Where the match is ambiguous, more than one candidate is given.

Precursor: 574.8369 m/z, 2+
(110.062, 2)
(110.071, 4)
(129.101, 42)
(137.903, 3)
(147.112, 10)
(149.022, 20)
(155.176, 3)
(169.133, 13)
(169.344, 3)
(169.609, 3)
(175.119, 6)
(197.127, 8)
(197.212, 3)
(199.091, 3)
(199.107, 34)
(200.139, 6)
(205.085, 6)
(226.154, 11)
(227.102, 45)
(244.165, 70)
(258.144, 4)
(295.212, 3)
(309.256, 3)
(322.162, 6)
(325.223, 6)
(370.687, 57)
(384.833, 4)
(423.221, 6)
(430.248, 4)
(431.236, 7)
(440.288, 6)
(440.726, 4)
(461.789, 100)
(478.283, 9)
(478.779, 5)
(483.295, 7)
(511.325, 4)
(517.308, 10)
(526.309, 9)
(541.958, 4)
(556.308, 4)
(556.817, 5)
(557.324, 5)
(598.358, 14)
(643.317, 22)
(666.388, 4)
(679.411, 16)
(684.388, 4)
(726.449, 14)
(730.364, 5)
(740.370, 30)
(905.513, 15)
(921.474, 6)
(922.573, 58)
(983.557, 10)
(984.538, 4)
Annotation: y1 at 147.112, y2 at 244.165, y4 at 440.288, y5 at 511.325, y6 at 598.358, y7 at 726.449, y9 at 922.573, y9(2+) at 461.789, y10(2+) at 526.309, b2 at 227.102, b4 at 423.221, b9 at 905.513, y1-H2O at 129.101, y2-H2O at 226.154, y3-H2O at 325.223, y10-H2O(2+) at 517.308, b10-H2O at 984.538, a2 at 199.107, int(PV-CO) at 169.133, int(PV) at 197.127, int(PVKSA) at 483.295
Candidate peptides:
1. PEPVKSAPVPK, probability 99%
Modified residues: none
Theoretical neutral mass: 1147.6601 Da
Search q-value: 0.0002
Protein's organism: Homo sapiens
Order not shown by the fragments: P3-V4, P8-V9
Another precursor seems to contribute: AKIQDKEGIPPDQQR (3+), giving y1 at 175.119, b2 at 200.139, y3 at 431.236, b5 at 556.308, y5 at 643.317, y6 at 740.370

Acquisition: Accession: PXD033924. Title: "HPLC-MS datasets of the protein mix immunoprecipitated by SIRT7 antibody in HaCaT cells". The analysed material came from Homo sapiens. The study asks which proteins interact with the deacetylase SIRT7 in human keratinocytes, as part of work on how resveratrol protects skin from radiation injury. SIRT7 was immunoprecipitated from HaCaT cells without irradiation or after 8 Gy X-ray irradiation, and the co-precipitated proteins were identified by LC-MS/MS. Sample conditions: strain: HaCaT; material: keratinocyte cell lysate; medium: DMEM with 10% fetal bovine serum. Peptides were generated by digestion with trypsin. Spectra were acquired by HCD fragmentation; the instrument was Orbitrap Fusion.